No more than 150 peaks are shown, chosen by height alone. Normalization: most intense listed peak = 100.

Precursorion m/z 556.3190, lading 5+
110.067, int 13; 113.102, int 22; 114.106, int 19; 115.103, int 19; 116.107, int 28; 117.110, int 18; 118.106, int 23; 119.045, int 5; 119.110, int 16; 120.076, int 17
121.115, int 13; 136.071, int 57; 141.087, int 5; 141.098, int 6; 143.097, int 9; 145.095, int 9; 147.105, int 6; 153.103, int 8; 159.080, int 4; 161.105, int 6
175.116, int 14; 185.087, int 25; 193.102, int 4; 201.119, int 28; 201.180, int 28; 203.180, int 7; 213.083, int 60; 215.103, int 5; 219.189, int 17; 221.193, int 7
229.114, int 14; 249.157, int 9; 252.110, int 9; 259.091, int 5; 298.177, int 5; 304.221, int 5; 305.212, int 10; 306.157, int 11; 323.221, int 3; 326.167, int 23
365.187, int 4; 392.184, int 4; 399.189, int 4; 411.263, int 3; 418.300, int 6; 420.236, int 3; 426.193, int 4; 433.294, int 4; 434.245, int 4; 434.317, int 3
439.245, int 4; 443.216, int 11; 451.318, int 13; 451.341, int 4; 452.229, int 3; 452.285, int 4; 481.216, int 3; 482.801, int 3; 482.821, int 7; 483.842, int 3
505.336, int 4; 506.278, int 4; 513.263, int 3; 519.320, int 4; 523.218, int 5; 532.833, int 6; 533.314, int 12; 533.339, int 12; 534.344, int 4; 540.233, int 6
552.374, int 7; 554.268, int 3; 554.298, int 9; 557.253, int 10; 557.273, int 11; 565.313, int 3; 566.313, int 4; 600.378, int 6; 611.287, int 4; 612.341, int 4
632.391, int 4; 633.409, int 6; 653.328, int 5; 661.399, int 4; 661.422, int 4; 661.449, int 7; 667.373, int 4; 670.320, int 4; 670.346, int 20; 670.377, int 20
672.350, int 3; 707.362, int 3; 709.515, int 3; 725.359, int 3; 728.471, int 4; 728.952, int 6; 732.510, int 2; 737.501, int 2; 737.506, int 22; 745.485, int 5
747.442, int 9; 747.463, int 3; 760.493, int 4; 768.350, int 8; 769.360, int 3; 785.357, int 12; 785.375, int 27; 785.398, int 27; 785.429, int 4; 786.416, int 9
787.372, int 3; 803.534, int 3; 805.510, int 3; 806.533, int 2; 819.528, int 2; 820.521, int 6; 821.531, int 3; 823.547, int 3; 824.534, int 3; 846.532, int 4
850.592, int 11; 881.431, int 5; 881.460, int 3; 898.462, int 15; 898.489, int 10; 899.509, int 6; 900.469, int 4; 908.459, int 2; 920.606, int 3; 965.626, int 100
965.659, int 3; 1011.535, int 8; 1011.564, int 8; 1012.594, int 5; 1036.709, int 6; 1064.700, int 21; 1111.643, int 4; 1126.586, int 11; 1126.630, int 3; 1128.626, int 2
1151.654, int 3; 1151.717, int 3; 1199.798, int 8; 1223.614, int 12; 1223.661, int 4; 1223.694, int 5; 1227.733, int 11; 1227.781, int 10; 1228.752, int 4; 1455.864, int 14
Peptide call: [+304.2054]-K[+304.2054]LDVYIDVPDIIDINHMR
Posterior probability: 0.99
Molecular formula: C111[13C]14H205N31[15N]2O35S
Mass error: +6.4 ppm
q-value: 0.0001
Residues the ladder does not order: I6-D7, I14-N15
Assigned peaks: y1 = 175.116, y2 = 306.157, y3 = 443.216, y5 = 670.346, y6 = 785.375, y7 = 898.462, y8 = 1011.535, y8²⁺ = 506.278, y9 = 1126.586, y10 = 1223.614, b1 = 737.506, b2 = 850.592, b3 = 965.626, b4 = 1064.700, b5 = 1227.733, b7 = 1455.864, y3-NH3 = 426.193, y4-NH3 = 540.233, y5-NH3 = 653.328, y6-NH3 = 768.350, y7-NH3 = 881.431, a1 = 709.515, cleaved tag = 305.212, tag reporter = 113.102, tag reporter = 114.106, tag reporter = 115.103, tag reporter = 116.107, tag reporter = 117.110, tag reporter = 118.106, tag reporter = 119.110, tag reporter = 121.115, y6-NH3+i = 769.360

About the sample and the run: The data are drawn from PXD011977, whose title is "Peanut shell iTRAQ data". The sample was sourced from Arachis hypogaea. Recorded for this sample: run type: fraction series; material: shell; extract: high-pH reversed-phase peptide fraction; itraq channels: mixed treatment conditions. The enzyme used for digestion was trypsin. Which instrument? TripleTOF 5600.